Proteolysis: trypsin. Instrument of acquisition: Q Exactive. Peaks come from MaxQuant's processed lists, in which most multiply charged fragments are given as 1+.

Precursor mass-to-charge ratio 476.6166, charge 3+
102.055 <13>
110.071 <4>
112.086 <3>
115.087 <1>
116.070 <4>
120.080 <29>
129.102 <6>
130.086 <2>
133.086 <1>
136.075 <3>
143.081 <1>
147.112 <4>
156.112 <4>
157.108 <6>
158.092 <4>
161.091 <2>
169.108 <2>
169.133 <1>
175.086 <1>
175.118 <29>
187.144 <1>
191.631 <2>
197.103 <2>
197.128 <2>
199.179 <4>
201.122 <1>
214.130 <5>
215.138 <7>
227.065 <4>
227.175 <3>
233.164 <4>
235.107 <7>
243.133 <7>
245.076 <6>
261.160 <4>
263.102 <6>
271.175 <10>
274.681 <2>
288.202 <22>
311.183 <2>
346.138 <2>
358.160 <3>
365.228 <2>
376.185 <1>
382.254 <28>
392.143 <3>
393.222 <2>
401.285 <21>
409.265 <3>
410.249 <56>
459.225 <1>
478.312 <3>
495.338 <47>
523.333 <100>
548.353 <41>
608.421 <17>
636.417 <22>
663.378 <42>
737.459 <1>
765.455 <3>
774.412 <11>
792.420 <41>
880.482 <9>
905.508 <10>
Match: RGPVLLEDFILR
Confidence: high, 99%
Modified residues: none; Formula: C66H110N18O17; Calculated monoisotopic mass: 1426.8296 Da; Mass error: -1.2 ppm; Intensity explained: 93%; Bonds covered: 10 of 11
What each peak is: b5 523.333 | b4 410.249 | a5 495.338 | y5 663.378 | y4 548.353 | y6 792.420 | y1 175.118 | imm F 120.080 | a4 382.254 | b6 636.417 | y2 288.202 | y3 401.285 | a6 608.421 | imm E 102.055 | y6-18 774.412 | y2-17 271.175 | y7 905.508 | b8 880.482 | internal LE 243.133 | internal DF-28 235.107 | internal LE-28 215.138 | internal DF 263.102 | y1-18 157.108 | internal ED 245.076 | b2 214.130 | internal FI-28 233.164 | y1-17 158.092 | internal LL-28 199.179 | internal FI 261.160 | internal ED-18 227.065 | imm R-17 112.086 | internal LL 227.175 | internal EDF 392.143 | internal LED 358.160 | b7 765.455 | b3 311.183 | b2-17 197.103 | b4-17 393.222 | internal PV 197.128 | y4^2 274.681 | a7 737.459 | internal PV-28 169.133 | internal DFI 376.185